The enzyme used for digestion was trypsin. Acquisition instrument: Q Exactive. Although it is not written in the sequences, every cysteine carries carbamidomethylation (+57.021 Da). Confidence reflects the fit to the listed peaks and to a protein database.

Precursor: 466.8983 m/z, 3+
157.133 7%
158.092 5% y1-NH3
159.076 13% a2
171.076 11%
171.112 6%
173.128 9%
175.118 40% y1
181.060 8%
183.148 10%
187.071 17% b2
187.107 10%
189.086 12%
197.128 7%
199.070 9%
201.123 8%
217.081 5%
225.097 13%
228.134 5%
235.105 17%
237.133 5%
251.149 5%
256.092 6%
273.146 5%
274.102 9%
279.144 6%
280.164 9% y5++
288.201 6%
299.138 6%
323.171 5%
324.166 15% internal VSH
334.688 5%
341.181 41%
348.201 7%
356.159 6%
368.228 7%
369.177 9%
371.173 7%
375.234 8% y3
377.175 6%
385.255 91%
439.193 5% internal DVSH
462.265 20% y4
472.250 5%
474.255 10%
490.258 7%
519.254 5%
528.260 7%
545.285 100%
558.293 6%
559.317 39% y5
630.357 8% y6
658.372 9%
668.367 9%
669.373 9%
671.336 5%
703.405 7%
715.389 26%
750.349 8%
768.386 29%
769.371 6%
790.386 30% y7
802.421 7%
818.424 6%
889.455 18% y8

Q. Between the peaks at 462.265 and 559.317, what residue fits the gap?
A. The gap is 97.052, which matches proline (P), residue mass 97.053.

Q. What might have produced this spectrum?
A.
* ADVSHVCAPSVTR	0.99